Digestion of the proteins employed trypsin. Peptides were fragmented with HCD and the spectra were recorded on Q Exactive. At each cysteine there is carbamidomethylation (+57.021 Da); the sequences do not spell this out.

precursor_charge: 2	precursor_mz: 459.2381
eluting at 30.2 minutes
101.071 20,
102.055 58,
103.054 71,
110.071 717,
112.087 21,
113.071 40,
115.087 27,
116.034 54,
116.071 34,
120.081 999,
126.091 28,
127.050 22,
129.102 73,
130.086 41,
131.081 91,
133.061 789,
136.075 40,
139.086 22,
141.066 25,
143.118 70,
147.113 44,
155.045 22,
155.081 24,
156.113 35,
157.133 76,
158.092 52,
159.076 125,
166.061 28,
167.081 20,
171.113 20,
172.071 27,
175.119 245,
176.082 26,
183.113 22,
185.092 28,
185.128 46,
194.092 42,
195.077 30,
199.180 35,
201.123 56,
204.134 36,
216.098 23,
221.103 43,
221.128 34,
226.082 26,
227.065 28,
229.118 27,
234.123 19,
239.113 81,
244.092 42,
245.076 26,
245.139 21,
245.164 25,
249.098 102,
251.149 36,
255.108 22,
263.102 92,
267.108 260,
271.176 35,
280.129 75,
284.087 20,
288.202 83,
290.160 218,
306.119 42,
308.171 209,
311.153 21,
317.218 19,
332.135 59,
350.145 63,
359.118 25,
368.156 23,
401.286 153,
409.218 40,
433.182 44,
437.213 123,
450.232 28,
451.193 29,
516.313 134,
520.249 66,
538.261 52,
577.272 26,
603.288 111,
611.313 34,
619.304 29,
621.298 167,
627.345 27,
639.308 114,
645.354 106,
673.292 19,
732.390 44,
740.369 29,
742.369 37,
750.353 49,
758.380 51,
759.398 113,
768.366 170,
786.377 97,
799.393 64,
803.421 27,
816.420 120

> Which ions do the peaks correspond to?
y1 = 175.119, y3 = 401.286, y4 = 516.313, b2 = 159.076, y7 = 816.420, y6 = 759.398, y5 = 645.354, a2 = 131.081, y2 = 288.202, y7-NH3 = 799.393, E immonium = 102.055, y1-NH3 = 158.092, y6-NH3 = 742.369, y2-NH3 = 271.176, precursor-H2O++ = 450.232, y5-H2O = 627.345, b2-H2O = 141.066, b3-H2O = 255.108, R-NH3 immonium = 112.087

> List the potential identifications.
TGNEDLIR
Confidence in the match: 0.99

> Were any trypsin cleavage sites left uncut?
Count: 0.

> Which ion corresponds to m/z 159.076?
The ion observed at m/z 159.076 is b2. It represents the first 2 residues (TG), charge 1+.